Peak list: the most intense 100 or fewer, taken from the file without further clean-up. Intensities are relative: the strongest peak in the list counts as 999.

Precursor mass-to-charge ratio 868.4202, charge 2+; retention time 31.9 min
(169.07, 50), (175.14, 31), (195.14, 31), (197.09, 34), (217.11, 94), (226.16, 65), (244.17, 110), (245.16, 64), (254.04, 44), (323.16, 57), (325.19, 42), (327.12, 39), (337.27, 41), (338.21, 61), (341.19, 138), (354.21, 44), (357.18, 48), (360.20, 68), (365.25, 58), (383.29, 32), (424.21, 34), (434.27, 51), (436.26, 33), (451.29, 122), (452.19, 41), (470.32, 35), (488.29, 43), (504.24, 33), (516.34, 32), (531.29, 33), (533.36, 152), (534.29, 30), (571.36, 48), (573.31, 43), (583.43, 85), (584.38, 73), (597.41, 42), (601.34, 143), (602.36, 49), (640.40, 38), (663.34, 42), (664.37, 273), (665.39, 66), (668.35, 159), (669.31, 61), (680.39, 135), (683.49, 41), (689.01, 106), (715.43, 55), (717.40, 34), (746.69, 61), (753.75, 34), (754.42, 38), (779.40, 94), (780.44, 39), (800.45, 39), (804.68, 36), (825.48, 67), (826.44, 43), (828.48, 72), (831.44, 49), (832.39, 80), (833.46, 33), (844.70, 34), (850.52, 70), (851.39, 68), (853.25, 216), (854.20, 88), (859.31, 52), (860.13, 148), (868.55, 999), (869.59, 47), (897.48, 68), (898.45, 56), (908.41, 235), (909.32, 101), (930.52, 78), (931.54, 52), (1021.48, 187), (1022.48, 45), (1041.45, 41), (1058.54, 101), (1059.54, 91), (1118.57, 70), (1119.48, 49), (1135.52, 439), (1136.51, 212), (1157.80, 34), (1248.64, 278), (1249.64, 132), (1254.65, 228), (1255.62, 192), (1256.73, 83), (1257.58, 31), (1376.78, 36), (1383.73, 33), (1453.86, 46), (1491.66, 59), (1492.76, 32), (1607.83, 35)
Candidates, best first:
- MLDKLNIEDMPSSSR (almost certain, 99%)
Calculated monoisotopic mass: 1734.8281 Da | Mass error: -1.3 ppm | Cleavages seen: 11 of 14 | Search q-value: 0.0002 | Measured neutral mass: 1734.826 Da
Labelled peaks: y1 at 175.14 | a2 at 217.11 | y2-H2O at 244.17 | b3 at 360.20 | y4 at 436.26 | b4-H2O at 470.32 | b4 at 488.29 | y5-NH3 at 516.34 | y5 at 533.36 | y5 isotope at 534.29 | a5 at 573.31 | b5-H2O at 583.43 | b5 at 601.34 | b5 isotope at 602.36 | y6 at 664.37 | y6 isotope at 665.39 | y12^2+ at 689.01 | b6 at 715.43 | y13^2+ at 746.69 | y7 at 779.40 | y7 isotope at 780.44 | b7 at 828.48 | precursor-H2O^2+ at 859.31 | y8 at 908.41 | y8 isotope at 909.32 | y9 at 1021.48 | y9 isotope at 1022.48 | y10 at 1135.52 | y10 isotope at 1136.51 | y11 at 1248.64 | y11 isotope at 1249.64 | y12 at 1376.78 | y13 at 1491.66 | y13 isotope at 1492.76

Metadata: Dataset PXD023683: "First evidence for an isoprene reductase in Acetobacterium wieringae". Conditions of this sample: organism: enrichment culture (Acetobacterium wieringae and Comamonas sp.); material: cells; medium: H2/bicarbonate minimal medium; treatment: no isoprene; time: 10 days. The enzyme used for digestion was trypsin. The mass spectrometer used was Orbitrap Fusion Lumos, with HCD as the fragmentation method. Low-resolution MS/MS; allow 0.5 m/z on fragment masses.